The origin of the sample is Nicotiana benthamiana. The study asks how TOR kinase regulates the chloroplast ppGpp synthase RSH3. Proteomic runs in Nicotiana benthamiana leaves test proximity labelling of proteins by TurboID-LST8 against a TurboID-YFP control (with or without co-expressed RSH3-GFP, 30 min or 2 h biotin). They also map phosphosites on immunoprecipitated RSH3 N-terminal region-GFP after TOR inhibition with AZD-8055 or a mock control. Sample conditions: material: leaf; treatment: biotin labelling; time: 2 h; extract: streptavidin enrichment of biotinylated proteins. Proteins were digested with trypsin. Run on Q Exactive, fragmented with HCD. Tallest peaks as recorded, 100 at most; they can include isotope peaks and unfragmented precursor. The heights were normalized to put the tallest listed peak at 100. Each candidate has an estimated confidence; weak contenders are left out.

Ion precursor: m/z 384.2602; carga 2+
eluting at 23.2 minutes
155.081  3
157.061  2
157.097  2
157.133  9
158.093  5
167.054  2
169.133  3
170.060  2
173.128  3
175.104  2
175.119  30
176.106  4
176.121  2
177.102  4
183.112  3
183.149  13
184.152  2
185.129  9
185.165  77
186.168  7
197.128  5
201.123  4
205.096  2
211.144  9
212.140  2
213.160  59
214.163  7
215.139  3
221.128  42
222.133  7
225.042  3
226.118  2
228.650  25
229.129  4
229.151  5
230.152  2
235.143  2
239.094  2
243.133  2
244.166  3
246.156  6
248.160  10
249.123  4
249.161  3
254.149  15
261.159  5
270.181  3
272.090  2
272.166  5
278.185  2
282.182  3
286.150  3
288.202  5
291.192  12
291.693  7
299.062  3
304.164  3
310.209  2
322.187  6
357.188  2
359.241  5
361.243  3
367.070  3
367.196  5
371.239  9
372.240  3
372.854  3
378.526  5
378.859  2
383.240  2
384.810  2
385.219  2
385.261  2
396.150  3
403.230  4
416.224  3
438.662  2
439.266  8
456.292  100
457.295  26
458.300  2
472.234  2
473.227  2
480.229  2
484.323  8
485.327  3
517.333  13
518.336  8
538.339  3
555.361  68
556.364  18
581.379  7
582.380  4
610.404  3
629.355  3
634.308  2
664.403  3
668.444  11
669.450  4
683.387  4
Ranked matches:
1. VIVPIAR (high, 99%)
Modified residues: none | Calculated mass: 766.5065 Da | Error: -0.9 ppm | Intensity explained: 63% | Bonds covered: 6 of 6 | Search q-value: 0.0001 | Order taken from the database: none
Ions assigned: 175.119 -> y1; 246.156 -> y2; 359.241 -> y3; 456.292 -> y4; 228.650 -> y4(2+); 555.361 -> y5; 278.185 -> y5(2+); 668.444 -> y6; 213.160 -> b2; 158.093 -> y1-NH3; 229.129 -> y2-NH3; 439.266 -> y4-NH3; 538.339 -> y5-NH3; 185.165 -> a2; 157.133 -> int IA-CO; 169.133 -> int VP-CO; 183.149 -> int PI-CO; 185.129 -> int IA; 197.128 -> int VP; 211.144 -> int PI; 282.182 -> int PIA; 176.121 -> y1 isotope; 184.152 -> int PI-CO isotope; 186.168 -> a2 isotope; 214.163 -> b2 isotope; 229.151 -> y4(2+) isotope; 457.295 -> y4 isotope; 458.300 -> y4 2nd isotope; 556.364 -> y5 isotope; 669.450 -> y6 isotope